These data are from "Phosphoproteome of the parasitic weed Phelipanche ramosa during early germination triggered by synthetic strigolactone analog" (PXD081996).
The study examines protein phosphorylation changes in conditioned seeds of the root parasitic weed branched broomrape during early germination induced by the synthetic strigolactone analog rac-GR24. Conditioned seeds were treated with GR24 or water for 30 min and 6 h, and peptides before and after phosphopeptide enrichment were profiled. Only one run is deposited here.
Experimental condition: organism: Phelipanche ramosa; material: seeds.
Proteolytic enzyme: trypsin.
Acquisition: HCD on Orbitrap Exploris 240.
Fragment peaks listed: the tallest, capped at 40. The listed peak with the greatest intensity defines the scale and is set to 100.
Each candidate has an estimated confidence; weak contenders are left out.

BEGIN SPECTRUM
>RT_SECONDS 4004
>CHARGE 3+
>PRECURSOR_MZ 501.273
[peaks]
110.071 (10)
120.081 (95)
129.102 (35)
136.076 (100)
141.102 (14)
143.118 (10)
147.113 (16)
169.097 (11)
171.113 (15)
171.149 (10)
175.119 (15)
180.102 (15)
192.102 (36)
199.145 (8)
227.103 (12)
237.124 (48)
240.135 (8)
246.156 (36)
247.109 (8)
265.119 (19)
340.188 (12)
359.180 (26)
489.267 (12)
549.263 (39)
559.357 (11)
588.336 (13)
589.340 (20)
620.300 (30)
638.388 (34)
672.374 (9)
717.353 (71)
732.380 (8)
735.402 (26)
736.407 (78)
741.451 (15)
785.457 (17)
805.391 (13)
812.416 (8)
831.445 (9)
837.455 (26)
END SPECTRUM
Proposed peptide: LGKPEIFPASTDAR (0.99)
Modified residues: none
Formula: C67H108N18O21
Calculated monoisotopic mass: 1500.7936 Da
Explained intensity: 44%
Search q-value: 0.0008
Precursor neutral mass: 1500.797 Da
Residues whose order the peaks leave open: L1-G2, K3-I6, S10-D12
Fragment ions: 120.081 is imm. F; 141.102 is b3-H2O++; 143.118 is a2; 169.097 is int PA; 171.113 is b2; 175.119 is y1; 227.103 is int PE; 246.156 is y2; 340.188 is int PEI; 359.180 is y7++; 549.263 is y5; 620.300 is y6; 638.388 is b6; 717.353 is y7; 785.457 is b7